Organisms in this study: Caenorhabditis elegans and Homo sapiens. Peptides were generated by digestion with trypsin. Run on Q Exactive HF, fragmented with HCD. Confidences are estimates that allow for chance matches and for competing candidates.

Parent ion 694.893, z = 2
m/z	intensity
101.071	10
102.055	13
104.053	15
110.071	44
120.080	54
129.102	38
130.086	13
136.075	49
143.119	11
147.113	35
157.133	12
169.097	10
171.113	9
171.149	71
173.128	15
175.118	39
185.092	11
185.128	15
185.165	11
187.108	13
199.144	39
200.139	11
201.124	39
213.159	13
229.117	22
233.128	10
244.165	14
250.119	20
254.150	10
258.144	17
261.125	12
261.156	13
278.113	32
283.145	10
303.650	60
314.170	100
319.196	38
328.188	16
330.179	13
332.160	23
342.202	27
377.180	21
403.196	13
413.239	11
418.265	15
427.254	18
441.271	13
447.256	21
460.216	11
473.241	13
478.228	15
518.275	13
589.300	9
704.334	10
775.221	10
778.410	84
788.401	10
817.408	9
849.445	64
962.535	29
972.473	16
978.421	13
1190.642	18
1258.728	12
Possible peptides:
1. VVDLLAPYAK[+58.0055]GGK, fair, 75%
2. something unlisted, speculative, 25%
Observed mass: 1387.771 Da
Annotated peaks: y1-H2O at 129.10; y1-NH3 at 130.09; immonium Y at 136.08; y1 at 147.11; a2 at 171.15; y2-NH3 at 187.11; b2 at 199.14; y3 at 261.16; b3 at 314.17; int. VDL at 328.19; int. APY at 332.16; int. DLL at 342.20; int. APYA at 403.20; int. DLLA at 413.24; b4 at 427.25; int. VDLL at 441.27; y4 at 447.26; int. YAK[+58.0055]G at 478.23; y7 at 778.41; y8 at 849.45; y9 at 962.54; y11 at 1190.64